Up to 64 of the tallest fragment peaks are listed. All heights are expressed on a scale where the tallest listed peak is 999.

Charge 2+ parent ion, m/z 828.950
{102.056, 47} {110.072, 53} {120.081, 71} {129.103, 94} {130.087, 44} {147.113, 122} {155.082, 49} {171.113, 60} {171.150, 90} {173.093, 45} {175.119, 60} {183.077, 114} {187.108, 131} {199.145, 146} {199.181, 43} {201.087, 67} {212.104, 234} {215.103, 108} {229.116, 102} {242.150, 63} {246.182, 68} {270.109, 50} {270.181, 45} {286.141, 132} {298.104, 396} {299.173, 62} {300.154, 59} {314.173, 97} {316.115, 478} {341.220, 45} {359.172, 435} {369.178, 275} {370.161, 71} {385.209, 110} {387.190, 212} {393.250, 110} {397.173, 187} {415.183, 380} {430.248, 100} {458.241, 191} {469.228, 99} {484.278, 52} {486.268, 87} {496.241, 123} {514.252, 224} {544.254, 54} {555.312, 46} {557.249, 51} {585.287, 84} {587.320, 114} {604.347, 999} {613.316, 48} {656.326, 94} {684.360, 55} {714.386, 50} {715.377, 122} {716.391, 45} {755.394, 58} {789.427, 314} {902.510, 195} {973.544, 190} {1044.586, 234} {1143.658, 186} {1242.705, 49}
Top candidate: EADVVVAAIGQPNFVK - near certain
Modifications: none
Formula: C75H121N19O23
Monoisotopic mass: 1655.8883 Da
Share of listed intensity explained: 82%
Bonds covered: 12 of 15
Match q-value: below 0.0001
Protein's organism: Neurospora crassa
Observed mass: 1655.885 Da
Residues the ladder does not order: E1-A2, G10-Q11, P12-N13
Peak annotations:
y5 604.35
b3 316.12
int(PNF) 359.17
b3-H2O 298.10
b4 415.18
y7 789.43
y10 1044.59
int(PN) 212.10
b5 514.25
a4 387.19
y8 902.51
int(PNFV) 458.24
y9 973.54
b4-H2O 397.17
y11 1143.66
int(VV) 199.15
int(ADV) 286.14
int(DV-CO) 187.11
b5-H2O 496.24
y6-NH3 715.38
y1 147.11
b2-H2O 183.08
y5-NH3 587.32
y3 393.25
int(ADVV) 385.21
int(DV) 215.10
int(DVV) 314.17
y1-H2O 129.10
int(VV-CO) 171.15
imm. F 120.08
y2 246.18
b2 201.09
int(VAA) 242.15
int(IGQ) 299.17
int(VA) 171.11
b8 755.39
b7 684.36
b6 613.32
a1 102.06
int(VVAA) 341.22
int(VVA) 270.18
a2 173.09
y1-NH3 130.09

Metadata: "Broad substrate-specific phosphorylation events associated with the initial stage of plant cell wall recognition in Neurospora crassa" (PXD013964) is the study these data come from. Sample from Neurospora crassa. Sample details: strain: FGSC 2489; genotype: wild type; medium: Vogel's salts, pre-grown on 2% sucrose; treatment: cellobiose; dose: 0.5%; time: 2 minute. Peptides were generated by digestion with trypsin. Spectra from Q Exactive.